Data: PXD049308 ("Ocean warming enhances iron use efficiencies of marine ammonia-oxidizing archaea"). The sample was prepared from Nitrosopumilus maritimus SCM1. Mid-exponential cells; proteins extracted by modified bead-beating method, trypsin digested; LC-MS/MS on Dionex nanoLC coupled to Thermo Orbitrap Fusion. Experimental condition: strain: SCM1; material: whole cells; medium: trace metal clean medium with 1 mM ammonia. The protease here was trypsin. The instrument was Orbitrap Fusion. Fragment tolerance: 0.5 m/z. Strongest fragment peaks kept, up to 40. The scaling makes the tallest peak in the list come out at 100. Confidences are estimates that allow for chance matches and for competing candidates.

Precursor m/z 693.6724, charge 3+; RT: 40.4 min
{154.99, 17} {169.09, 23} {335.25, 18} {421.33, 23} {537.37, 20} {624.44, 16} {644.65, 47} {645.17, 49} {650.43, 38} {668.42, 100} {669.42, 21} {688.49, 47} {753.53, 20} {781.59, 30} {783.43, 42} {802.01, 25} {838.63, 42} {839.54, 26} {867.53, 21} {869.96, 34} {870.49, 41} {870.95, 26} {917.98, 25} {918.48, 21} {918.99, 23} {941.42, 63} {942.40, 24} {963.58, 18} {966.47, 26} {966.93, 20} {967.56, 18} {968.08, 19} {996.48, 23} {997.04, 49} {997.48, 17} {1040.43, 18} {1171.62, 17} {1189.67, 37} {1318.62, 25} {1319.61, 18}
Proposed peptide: FPDTEYHPEQFPGLVFR
Est. probability: 0.90
Alternatives: none close
Modifications: none
Chemical formula: C99H135N23O27
Error: +2.7 ppm
Intensity explained: 24%
Bond coverage: 7 of 16
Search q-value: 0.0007
From protein: TATA-box-binding protein (tbp, A9A4W1)
Residues: 32-48
Measured neutral mass: 2077.995 Da
Ions assigned:
ion	m/z
y3	421.33
y16³⁺	644.65
y6	688.49
b6	753.53
b15-H2O²⁺	870.49
y15²⁺	917.98
y8	963.58
y16²⁺	966.47
y10	1189.67